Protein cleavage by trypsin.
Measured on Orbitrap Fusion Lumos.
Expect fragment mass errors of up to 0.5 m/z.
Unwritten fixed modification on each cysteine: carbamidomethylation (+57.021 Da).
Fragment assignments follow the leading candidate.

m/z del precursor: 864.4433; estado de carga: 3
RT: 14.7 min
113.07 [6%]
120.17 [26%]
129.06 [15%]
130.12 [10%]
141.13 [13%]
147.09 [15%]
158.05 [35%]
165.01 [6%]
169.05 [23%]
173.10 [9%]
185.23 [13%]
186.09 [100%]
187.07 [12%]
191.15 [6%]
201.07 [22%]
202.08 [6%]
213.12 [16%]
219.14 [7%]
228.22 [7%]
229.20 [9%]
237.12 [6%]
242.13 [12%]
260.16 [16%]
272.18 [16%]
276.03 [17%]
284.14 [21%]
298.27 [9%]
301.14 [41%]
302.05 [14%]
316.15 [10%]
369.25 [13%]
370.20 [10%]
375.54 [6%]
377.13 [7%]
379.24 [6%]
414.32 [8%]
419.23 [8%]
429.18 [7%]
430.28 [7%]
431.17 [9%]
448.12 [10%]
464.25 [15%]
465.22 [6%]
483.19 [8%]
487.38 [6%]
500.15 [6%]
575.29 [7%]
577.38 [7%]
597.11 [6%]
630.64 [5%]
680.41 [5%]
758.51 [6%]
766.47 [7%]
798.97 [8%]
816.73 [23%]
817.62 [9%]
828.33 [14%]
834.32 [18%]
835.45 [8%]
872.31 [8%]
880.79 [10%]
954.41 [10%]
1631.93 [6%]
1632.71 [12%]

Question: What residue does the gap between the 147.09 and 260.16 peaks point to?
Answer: With a residue mass of 113.08, leucine or isoleucine (L/I) matches the gap of 113.07.

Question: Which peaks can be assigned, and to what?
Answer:
y1 +K: 147.09
y2 +L: 260.16
y4 +GF: 464.25
y6 +SE: 680.41
y7++ +G: 369.25
y8 +P: 834.32
y10++ +YR: 577.38
y14: 1631.93
y14++: 816.73
y15++ +Q: 880.79
y16++ +F: 954.41
b2 +NA: 186.09
b3 +D: 301.14
b4 +L: 414.32
y1-H2O: 129.06
y2-H2O: 242.13
y5-H2O: 575.29
b2-NH3: 169.05
b3-NH3: 284.14
b5-H2O: 483.19
a2: 158.05
immonium F: 120.17
y4 13C: 465.22
y8 13C: 835.45

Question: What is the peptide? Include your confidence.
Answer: NADLSLAFQTYTIYRPGSEGFLK
Reliability: near certain, 99%

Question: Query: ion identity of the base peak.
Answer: m/z 186.09 is identified as b2, representing the first 2 residues (NA), charge 1+.

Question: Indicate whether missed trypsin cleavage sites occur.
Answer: It has none.

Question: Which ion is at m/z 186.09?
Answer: It is b2 at m/z 186.09: the first 2 residues (NA), charge 1+.

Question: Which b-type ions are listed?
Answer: b2, b3 and b4.